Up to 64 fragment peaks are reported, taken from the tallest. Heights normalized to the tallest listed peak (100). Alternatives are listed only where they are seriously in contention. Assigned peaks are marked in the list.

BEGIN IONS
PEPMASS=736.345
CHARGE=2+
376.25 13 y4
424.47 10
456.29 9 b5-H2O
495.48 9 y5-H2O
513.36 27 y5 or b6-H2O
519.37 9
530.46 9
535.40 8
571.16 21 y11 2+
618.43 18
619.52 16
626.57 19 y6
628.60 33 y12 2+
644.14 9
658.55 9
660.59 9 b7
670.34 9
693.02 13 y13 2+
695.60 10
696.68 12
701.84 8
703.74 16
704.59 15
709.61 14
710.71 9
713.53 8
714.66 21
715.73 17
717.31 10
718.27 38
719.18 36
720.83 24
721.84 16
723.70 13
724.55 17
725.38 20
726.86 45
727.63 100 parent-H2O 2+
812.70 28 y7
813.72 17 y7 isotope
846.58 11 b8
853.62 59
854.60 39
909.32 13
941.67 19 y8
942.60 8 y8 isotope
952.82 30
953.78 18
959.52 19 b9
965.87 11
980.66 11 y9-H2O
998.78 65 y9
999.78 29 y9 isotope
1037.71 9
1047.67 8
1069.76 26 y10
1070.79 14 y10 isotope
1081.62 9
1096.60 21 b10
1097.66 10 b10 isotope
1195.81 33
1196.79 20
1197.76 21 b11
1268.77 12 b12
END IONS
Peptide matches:
  SEDAAGEWIHTAGK: 99%
Modified residues: none; Elemental formula: C63H94N18O23; Matched intensity: 45%; Backbone bonds with an ion: 12 of 13; Residues the ladder does not order: G13-K14

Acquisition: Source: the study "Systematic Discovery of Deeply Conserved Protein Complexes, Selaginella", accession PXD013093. Organism: Selaginella moellendorffii. Conditions of this sample: run type: fraction series; material: green tissue; extract: native protein extract, size exclusion chromatography; fraction: SEC fraction 23. Proteins were proteolysed with trypsin. Acquisition was done on Orbitrap Fusion Lumos. Low-resolution MS/MS; allow 0.5 m/z on fragment masses.